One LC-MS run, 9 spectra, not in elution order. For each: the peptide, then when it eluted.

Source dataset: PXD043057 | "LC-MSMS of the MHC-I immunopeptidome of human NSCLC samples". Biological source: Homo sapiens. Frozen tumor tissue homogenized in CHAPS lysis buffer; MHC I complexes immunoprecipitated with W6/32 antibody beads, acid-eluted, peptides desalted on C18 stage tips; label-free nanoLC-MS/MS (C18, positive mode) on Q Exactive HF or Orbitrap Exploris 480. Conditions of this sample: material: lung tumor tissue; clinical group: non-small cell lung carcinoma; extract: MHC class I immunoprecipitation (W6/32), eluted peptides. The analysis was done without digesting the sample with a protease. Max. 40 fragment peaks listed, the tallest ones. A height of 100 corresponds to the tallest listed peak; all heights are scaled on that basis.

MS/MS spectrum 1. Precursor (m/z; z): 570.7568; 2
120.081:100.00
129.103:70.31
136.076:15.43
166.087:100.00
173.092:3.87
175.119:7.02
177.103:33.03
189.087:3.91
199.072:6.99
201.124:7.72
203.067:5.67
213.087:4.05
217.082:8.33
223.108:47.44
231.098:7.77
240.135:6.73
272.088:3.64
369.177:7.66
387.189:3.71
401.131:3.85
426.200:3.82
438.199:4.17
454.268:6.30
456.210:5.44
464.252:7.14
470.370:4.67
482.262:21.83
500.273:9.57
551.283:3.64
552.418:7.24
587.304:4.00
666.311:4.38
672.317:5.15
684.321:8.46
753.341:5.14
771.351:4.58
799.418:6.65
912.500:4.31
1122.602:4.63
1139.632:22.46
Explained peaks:
y1	166.09
y2	223.11
b3	387.19
b4	500.27
b5	587.30
b3-18	369.18
b4-18	482.26
b6-18	684.32
b7-18	771.35
a2	231.10
int SE-28	189.09
int SE-18	199.07
int IS	201.12
int SD	203.07
int SE	217.08
imm F	120.08
Proposed sequence: EEKISDSEGF
P(correct): 0.98
Retention time: 53.1 min

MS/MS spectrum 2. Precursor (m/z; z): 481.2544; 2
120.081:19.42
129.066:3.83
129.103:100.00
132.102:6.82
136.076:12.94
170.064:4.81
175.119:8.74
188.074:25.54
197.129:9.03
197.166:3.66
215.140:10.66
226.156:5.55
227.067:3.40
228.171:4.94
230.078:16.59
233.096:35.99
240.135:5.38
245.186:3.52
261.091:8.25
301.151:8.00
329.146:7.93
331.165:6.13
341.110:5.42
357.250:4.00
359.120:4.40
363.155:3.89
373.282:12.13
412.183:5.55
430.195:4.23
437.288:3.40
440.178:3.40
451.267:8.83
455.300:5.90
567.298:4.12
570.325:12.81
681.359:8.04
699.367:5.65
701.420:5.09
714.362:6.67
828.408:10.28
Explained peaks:
y1	132.10
y2	245.19
y3	373.28
y7	701.42
b2	261.09
a2	233.10
Proposed sequence: MEDGGVKLL
P(correct): 0.99
Retention time: 81.1 min

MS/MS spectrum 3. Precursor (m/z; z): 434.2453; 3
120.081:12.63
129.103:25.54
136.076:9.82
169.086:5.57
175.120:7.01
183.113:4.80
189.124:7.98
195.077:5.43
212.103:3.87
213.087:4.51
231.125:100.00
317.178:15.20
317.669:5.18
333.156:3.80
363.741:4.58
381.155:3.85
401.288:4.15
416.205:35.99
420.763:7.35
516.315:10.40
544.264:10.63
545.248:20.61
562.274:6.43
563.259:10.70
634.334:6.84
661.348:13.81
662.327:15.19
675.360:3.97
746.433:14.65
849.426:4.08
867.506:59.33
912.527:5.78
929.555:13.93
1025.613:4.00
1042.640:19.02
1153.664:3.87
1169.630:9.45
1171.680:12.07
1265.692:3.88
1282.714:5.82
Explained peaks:
y3	401.29
y4	516.32
y7	929.56
y8	1042.64
y9	1171.68
b9	1169.63
y7-17	912.53
y8-17	1025.61
y9-18	1153.66
Proposed sequence: EELREKDRLL
P(correct): 0.99
Retention time: 52.9 min

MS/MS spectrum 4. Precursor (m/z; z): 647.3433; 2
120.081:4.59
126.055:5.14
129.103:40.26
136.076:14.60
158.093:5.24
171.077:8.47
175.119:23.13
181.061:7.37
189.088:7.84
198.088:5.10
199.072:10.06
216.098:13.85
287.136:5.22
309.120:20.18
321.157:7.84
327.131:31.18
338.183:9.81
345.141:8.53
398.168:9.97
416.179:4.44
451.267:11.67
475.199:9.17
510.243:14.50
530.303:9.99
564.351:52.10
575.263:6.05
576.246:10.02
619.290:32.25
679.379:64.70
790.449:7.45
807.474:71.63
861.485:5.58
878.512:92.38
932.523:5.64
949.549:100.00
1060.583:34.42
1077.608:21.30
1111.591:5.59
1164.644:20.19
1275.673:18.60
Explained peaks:
y1	175.12
y2	338.18
y3	451.27
y4	564.35
y5	679.38
y6	807.47
y7	878.51
y8	949.55
y9	1077.61
y10	1164.64
b3	345.14
b4	416.18
y1-17	158.09
y2-17	321.16
y6-17	790.45
y7-17	861.49
y8-17	932.52
y9-17	1060.58
y9-18(2+)	530.30
b2-18	199.07
b3-18	327.13
b4-18	398.17
a2	189.09
int SQ-18	198.09
int SQ	216.10
int SQA	287.14
imm Y	136.08
Proposed sequence: ESQAAKDLLYR
P(correct): 0.99
Retention time: 57.3 min

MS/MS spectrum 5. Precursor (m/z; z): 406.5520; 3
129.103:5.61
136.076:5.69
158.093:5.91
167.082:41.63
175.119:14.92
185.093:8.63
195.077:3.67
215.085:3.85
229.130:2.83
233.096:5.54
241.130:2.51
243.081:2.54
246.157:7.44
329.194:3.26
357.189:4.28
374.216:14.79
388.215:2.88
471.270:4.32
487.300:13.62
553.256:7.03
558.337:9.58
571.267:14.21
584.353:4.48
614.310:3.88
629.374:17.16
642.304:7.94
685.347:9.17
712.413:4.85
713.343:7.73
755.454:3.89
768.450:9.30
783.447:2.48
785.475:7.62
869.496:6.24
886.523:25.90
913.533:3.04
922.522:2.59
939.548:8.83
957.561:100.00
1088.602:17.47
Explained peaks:
y1	175.12
y2	246.16
y3	374.22
y4	487.30
y5	558.34
y6	629.37
y7	785.48
y8	886.52
y9	957.56
y10	1088.60
y1-17	158.09
y2-17	229.13
y3-17	357.19
y7-17	768.45
y8-17	869.50
y9-18	939.55
b2-18	243.08
b5-18	571.27
b6-18	642.30
b7-18	713.34
a2	233.10
int ATR	329.19
Proposed sequence: EMATRAALQAR
P(correct): 0.99
Retention time: 34.1 min

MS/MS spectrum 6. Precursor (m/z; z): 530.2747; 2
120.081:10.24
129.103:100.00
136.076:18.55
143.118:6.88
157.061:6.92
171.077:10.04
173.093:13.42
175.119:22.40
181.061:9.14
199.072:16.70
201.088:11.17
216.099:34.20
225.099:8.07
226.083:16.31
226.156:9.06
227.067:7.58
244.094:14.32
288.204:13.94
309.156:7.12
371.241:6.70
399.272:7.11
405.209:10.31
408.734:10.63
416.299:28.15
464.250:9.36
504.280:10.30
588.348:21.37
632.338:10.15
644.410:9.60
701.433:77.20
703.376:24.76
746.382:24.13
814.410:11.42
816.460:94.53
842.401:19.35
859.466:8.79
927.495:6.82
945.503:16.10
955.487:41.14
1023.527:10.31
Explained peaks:
y2	288.20
y3	416.30
y5	644.41
y6	701.43
y7	816.46
y7(2+)	408.73
y8	945.50
b2	244.09
y3-17	399.27
y8-18	927.50
y8-18(2+)	464.25
b2-18	226.08
b2-17	227.07
a2	216.10
Proposed sequence: NEDGDIKRI
P(correct): 0.99
Retention time: 36.4 min

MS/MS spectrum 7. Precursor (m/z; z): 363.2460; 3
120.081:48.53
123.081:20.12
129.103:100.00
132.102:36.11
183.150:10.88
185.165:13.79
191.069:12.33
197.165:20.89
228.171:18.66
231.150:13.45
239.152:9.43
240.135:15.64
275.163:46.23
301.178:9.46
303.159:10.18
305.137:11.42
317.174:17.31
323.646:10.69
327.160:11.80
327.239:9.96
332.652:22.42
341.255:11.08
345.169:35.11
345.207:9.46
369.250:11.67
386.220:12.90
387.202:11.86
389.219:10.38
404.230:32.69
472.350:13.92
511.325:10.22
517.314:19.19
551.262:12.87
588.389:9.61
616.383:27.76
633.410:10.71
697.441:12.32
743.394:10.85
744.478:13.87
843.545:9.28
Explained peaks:
y1	132.10
y4	472.35
b3	404.23
b4	517.31
b5	616.38
b6	744.48
b7	843.55
b2-18	239.15
b2-17	240.14
b2-18(2+)	120.08
b3-18	386.22
b3-17	387.20
a5	588.39
int VKV	327.24
int LVK	341.26
int QFL	389.22
Proposed sequence: KQFLVKVLI
P(correct): 0.99
Retention time: 105.5 min

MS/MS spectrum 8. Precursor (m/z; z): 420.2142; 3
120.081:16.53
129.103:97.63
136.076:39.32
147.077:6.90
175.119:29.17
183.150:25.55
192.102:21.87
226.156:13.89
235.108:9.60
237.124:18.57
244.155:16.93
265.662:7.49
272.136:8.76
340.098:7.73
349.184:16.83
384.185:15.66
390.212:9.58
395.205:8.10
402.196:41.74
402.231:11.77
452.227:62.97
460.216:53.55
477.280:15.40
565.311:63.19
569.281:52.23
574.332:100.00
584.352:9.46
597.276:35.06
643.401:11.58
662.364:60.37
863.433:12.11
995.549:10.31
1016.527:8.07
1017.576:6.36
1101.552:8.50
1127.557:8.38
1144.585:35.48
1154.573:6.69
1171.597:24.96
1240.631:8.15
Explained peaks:
y1	175.12
y3	452.23
y4	565.31
y5	662.36
y9	1171.60
b4	460.22
b5	597.28
y2-17	272.14
y9-17	1154.57
b7-18(2+)	395.21
a2	147.08
a5	569.28
imm Y	136.08
Proposed sequence: SSERHPLYNR
P(correct): 0.99
Retention time: 20.7 min

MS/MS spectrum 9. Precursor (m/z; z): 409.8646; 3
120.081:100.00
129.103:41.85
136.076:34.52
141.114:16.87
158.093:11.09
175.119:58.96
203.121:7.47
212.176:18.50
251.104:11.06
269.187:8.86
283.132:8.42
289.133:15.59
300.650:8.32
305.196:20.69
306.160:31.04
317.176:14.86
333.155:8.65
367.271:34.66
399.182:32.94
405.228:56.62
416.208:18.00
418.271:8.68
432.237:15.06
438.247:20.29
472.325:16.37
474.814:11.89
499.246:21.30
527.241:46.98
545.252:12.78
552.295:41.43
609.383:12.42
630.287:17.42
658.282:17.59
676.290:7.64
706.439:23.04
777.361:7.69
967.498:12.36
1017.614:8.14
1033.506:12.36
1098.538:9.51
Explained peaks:
y1	175.12
y2	306.16
y3	405.23
y4	552.30
y7	967.50
y8	1098.54
b4	545.25
b5	676.29
b8(2+)	527.24
y1-17	158.09
y2-17	289.13
b3-18	399.18
b5-18	658.28
int MRQ	416.21
imm F	120.08
Proposed sequence: EMRQMFVMR
P(correct): 0.99
Retention time: 75.1 min